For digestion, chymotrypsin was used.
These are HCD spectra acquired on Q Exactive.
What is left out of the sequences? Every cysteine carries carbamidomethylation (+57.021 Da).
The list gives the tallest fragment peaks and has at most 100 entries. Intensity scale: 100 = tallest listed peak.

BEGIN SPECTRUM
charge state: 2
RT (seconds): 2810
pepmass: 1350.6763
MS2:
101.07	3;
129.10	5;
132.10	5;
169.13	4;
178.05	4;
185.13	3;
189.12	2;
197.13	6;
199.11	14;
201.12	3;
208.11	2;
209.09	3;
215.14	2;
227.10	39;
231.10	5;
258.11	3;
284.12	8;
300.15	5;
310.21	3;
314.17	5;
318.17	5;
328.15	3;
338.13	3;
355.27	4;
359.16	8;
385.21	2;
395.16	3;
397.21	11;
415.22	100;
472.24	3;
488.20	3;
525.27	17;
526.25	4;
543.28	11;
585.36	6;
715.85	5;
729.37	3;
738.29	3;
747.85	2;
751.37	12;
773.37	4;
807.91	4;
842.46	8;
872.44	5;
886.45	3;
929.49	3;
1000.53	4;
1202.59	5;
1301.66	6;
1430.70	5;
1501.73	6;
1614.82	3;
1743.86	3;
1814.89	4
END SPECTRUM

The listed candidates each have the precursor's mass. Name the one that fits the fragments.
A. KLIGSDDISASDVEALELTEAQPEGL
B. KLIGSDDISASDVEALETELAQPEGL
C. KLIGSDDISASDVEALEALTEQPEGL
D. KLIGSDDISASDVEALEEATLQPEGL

The answer is C. The number of matched b and y ions is 20 for A, 20 for B, 23 for C and 20 for D.

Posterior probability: 0.99
Explained peaks: 101.07 imm(Q), 132.10 y1+, 185.13 int(AL), 189.12 y2+, 197.13 int(LT-H2O), 199.11 int(PE-CO), 201.12 int(IS), 209.09 int(PE-H2O), 215.14 int(LT), 227.10 int(PE), 231.10 int(TE), 258.11 int(EQ), 284.12 int(PEG), 300.15 y3-H2O+, 314.17 int(EAL), 318.17 y3+, 355.27 b3+, 359.16 int(TEQ), 385.21 int(ALEA), 397.21 y4-H2O+, 415.22 y4+, 472.24 int(LTEQ), 525.27 y5-H2O+, 526.25 y5-NH3+, 543.28 y5+, 715.85 b14++, 729.37 b7+, 751.37 b15++, 773.37 y7+, 807.91 b16++, 842.46 b8+, 872.44 b17++, 886.45 y8+, 929.49 b9+, 1000.53 b10+, 1202.59 b12+, 1301.66 b13+, 1430.70 b14+, 1501.73 b15+, 1614.82 b16+, 1743.86 b17+, 1814.89 b18+